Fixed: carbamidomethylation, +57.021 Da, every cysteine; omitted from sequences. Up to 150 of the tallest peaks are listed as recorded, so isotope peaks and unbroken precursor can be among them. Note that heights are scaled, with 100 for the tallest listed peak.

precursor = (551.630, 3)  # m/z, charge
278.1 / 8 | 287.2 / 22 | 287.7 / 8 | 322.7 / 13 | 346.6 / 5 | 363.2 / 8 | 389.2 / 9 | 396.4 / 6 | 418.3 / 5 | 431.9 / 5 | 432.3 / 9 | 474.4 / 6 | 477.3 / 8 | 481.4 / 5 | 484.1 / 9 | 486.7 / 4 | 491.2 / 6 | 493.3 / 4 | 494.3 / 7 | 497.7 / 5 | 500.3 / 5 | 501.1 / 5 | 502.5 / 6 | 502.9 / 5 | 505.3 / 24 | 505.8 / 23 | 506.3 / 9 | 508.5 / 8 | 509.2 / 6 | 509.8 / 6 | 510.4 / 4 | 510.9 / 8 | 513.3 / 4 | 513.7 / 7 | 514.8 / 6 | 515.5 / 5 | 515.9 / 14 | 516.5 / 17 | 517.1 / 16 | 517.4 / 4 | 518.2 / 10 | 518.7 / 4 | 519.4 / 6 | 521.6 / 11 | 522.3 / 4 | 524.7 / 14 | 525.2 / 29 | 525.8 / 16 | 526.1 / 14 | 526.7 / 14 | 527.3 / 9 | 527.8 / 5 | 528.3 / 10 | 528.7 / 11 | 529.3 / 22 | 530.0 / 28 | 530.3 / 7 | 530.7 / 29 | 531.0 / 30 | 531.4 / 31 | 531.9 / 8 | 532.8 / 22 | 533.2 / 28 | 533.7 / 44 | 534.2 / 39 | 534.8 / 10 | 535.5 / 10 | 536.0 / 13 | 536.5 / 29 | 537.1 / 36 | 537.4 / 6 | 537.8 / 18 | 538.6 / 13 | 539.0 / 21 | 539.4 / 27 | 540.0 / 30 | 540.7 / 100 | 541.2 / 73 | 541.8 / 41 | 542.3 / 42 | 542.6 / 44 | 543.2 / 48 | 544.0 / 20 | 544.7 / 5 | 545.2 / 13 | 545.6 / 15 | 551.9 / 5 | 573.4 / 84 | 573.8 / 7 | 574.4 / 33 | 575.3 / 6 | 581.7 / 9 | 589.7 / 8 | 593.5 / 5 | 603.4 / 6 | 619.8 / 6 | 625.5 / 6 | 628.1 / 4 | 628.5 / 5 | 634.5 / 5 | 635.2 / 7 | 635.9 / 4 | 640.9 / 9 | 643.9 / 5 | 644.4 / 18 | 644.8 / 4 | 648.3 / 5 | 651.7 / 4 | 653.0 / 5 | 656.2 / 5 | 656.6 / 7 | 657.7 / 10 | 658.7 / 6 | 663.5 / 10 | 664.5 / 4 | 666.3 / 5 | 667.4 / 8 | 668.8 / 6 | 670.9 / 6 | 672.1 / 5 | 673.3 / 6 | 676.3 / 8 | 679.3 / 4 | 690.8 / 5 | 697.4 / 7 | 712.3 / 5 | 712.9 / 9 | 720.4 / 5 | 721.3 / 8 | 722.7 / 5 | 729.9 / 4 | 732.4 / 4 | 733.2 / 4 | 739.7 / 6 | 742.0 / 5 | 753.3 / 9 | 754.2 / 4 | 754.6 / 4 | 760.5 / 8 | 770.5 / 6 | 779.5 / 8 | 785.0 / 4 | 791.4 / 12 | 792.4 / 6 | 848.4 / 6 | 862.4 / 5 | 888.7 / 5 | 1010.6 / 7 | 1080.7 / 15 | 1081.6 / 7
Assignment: LHFFM[+15.9949]IGFAPLTSR (about even)
Measured neutral mass: 1651.868 Da
Interpreted peaks: b9++ (540.7); y5 (573.4); b8++ (505.3); y6 (644.4); b9 (1080.7); y7 (791.4); y3 (363.2); b9 isotope (1081.6); y7 isotope (792.4); y8 (848.4); b7 (862.4)

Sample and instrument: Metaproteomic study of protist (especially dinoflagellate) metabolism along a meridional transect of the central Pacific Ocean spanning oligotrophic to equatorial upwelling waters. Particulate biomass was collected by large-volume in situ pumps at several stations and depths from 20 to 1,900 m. Experimental condition: organism: marine plankton community; material: particulate biomass on filter; setting: 300 m depth; station: 5. Protease for the digest: trypsin. MS instrument: Orbitrap Fusion. MS2 resolution: low (0.5 m/z tolerance).